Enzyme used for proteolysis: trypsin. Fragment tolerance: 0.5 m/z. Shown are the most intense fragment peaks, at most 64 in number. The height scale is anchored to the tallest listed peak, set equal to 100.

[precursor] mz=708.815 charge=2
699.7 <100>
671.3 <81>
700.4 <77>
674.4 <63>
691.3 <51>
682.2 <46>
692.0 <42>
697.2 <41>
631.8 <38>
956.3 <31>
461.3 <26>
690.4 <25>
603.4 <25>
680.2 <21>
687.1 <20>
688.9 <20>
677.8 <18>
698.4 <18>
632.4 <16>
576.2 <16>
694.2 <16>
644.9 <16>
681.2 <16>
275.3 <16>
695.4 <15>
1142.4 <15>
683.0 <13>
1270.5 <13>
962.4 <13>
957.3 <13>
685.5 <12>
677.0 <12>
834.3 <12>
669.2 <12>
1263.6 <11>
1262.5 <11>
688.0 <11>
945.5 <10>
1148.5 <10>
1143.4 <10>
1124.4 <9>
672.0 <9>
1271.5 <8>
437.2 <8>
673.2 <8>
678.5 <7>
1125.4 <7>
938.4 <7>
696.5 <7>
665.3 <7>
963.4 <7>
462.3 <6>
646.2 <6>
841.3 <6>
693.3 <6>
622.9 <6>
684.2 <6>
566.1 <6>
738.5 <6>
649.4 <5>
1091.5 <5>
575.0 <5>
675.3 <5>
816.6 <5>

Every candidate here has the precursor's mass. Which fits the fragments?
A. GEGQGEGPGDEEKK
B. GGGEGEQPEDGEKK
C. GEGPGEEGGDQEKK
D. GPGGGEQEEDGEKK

Choice D (GPGGGEQEEDGEKK). Totals of matched b and y ions: 4 for A, 9 for B, 4 for C and 16 for D.

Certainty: 99%
Peaks accounted for: 275.3 y2, 437.2 b6-H2O, 461.3 y4, 462.3 y4 M+1, 575.0 y10^2, 576.2 y5, 603.4 y11^2, 622.9 y12-H2O^2, 631.8 y12^2, 684.2 a8, 694.2 b8-H2O, 699.7 p-H2O^2, 816.6 y7-H2O, 834.3 y7, 841.3 b9, 938.4 b10-H2O, 945.5 y8-NH3, 956.3 b10, 957.3 b10 M+1, 962.4 y8, 963.4 y8 M+1, 1091.5 y9, 1124.4 b12-H2O, 1142.4 b12, 1143.4 b12 M+1, 1148.5 y10, 1262.5 y12, 1263.6 y12 M+1, 1270.5 b13, 1271.5 b13 M+1